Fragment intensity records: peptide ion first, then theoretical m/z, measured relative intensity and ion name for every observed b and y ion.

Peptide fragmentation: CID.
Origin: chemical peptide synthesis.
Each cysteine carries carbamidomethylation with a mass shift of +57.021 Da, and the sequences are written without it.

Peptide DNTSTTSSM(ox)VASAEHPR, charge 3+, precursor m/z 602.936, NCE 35
```
738.841		999 <y_14 2+>
695.325		634 <y_13 2+>
644.801		387 <y_12 2+>
594.277		228 <y_11 2+>
230.077		116 <b_2>
696.342		113 <y_6>
331.125		82 <b_3>
550.761		69 <y_10 2+>
538.273		54 <y_4>
767.379		40 <y_7>
272.172		39 <y_2>
409.231		34 <y_3>
418.157		27 <b_4>
609.310		25 <y_5>
768.318		19 <b_15 2+>
384.193		18 <y_7 2+>
348.675		17 <y_6 2+>
507.245		17 <y_9 2+>
433.728		13 <y_8 2+>
519.205		13 <b_5>
707.284		11 <b_7>
866.448		8 <y_8>
620.252		8 <b_6>
205.119		6 <y_3 2+>
816.844		4 <b_16 2+>
305.159		3 <y_5 2+>
175.119		3 <y_1>
794.316		2 <b_8>
1111.457		1 <b_11>
941.352		1 <b_9>
1198.489		1 <b_12>
1040.420		1 <b_10>
1187.547		1 <y_11>
```

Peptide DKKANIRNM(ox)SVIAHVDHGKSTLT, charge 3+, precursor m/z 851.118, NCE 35
```
904.975		999 <b_16 2+>
806.412		732 <y_15 2+>
743.405		701 <y_7>
729.398		358 <b_13 2+>
1066.063		337 <b_19 2+>
1094.559		278 <y_10>
1090.566		263 <y_20 2+>
637.338		230 <b_11 2+>
957.500		228 <y_9>
973.505		226 <b_17 2+>
1154.613		219 <y_21 2+>
693.880		209 <b_12 2+>
606.346		197 <y_6>
941.484		175 <y_17 2+>
1165.596		174 <y_11>
826.489		140 <b_7>
858.432		134 <y_8>
689.378		113 <y_13 2+>
547.783		109 <y_10 2+>
583.302		92 <y_11 2+>
1160.103		88 <b_21 2+>
1278.680		85 <y_12>
639.844		84 <y_12 2+>
587.803		78 <b_10 2+>
1216.645		76 <b_22 2+>
1457.789		74 <b_13>
1002.016		67 <b_18 2+>
670.388		56 <b_6>
940.532		52 <b_8>
863.433		44 <y_16 2+>
1386.752		40 <b_12>
1273.668		37 <b_11>
549.324		35 <y_5>
421.229		30 <y_4>
998.026		29 <y_18 2+>
470.770		27 <b_8 2+>
1808.944		25 <b_16>
479.254		24 <y_9 2+>
1087.568		24 <b_9>
443.261		24 <b_4>
544.287		21 <b_9 2+>
1377.749		20 <y_13>
1174.600		18 <b_10>
557.304		18 <b_5>
372.206		16 <y_7 2+>
372.224		16 <b_3>
334.197		15 <y_3>
244.129		14 <b_2>
1218.661		12 <y_22 2+>
429.719		12 <y_8 2+>
1594.848		6 <b_14>
1725.859		5 <y_16>
1464.781		3 <y_14>
```

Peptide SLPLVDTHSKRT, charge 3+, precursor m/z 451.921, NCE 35
```
577.320		999 <y_10 2+>
201.123		122 <b_2>
365.204		65 <y_6 2+>
617.849		44 <b_11 2+>
472.251		39 <y_8 2+>
528.793		36 <y_9 2+>
422.717		21 <y_7 2+>
411.260		10 <b_4>
729.400		5 <y_6>
510.329		4 <b_5>
491.294		4 <y_4>
298.176		3 <b_3>
625.356		3 <b_6>
539.798		1 <b_10 2+>
475.751		1 <b_9 2+>
276.167		1 <y_2>
404.262		1 <y_3>
633.862		1 <y_11 2+>
628.353		1 <y_5>
432.235		1 <b_8 2+>
246.150		1 <y_4 2+>
726.403		1 <b_7>
863.462		1 <b_8>
950.494		1 <b_9>
844.427		1 <y_7>
```

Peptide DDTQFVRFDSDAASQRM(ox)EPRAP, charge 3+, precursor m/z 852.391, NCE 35
```
1058.455		999 <b_18 2+>
615.306		850 <y_11 2+>
440.262		822 <y_4>
1326.560		480 <b_11>
716.336		423 <y_13 2+>
716.340		423 <y_6>
1124.501		314 <b_9>
343.209		67 <y_3>
1211.533		60 <b_10>
920.416		50 <b_16 2+>
606.270		46 <b_10 2+>
1009.474		42 <b_8>
607.236		42 <b_5>
699.302		30 <b_12 2+>
734.821		26 <b_13 2+>
569.304		25 <y_5>
778.337		22 <b_14 2+>
1000.499		16 <y_8>
862.405		14 <b_7>
436.724		14 <y_7 2+>
706.304		13 <b_6>
460.167		13 <b_4>
1397.597		12 <b_12>
773.849		10 <y_14 2+>
500.753		9 <y_8 2+>
1087.531		8 <y_9>
1555.666		7 <b_14>
1468.634		6 <b_13>
1229.606		6 <y_11>
505.241		6 <b_8 2+>
1683.724		4 <b_15>
579.788		4 <y_10 2+>
974.968		3 <y_17 2+>
872.441		3 <y_7>
1163.056		3 <y_20 2+>
1220.551		2 <b_21 2+>
1220.569		2 <y_21 2+>
562.754		2 <b_9 2+>
1112.532		1 <y_19 2+>
285.156		1 <y_5 2+>
332.109		1 <b_3>
```

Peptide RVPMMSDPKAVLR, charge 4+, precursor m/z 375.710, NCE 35
```
342.232		999 <y_6 2+>
508.781		807 <y_9 2+>
175.119		387 <y_1>
443.261		303 <y_8 2+>
484.270		245 <b_4>
409.188		236 <b_7 2+>
256.177		171 <b_2>
308.159		101 <b_5 2+>
228.490		98 <y_6 3+>
177.118		77 <b_3 2+>
353.230		73 <b_3>
339.523		68 <y_9 3+>
615.311		59 <b_5>
351.675		41 <b_6 2+>
348.177		39 <b_9 3+>
574.302		37 <y_10 2+>
458.309		30 <y_4>
295.843		29 <y_8 3+>
242.639		23 <b_4 2+>
415.555		22 <y_11 3+>
442.574		22 <b_12 3+>
288.203		21 <y_2>
387.271		6 <y_3>
557.281		6 <b_10 2+>
266.833		4 <y_7 3+>
293.705		4 <y_5 2+>
194.139		3 <y_3 2+>
383.204		3 <y_10 3+>
683.456		3 <y_6>
702.343		3 <b_6>
672.362		1 <y_12 2+>
196.139		1 <y_5 3+>
586.404		1 <y_5>
```

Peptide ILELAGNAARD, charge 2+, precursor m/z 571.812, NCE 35
```
603.284		999 <y_6>
505.293		905 <b_10 2+>
540.339		571 <b_5>
674.322		547 <y_7>
916.448		437 <y_9>
787.406		288 <y_8>
356.218		270 <b_3>
469.302		240 <b_4>
361.183		229 <y_3>
227.175		226 <b_2>
290.146		174 <y_2>
432.220		135 <y_4>
546.263		131 <y_5>
458.728		100 <y_9 2+>
782.441		82 <b_8>
853.478		82 <b_9>
597.361		59 <b_6>
515.270		38 <y_10 2+>
711.404		38 <b_7>
1029.532		20 <y_10>
337.664		16 <y_7 2+>
394.206		5 <y_8 2+>
1009.579		3 <b_10>
```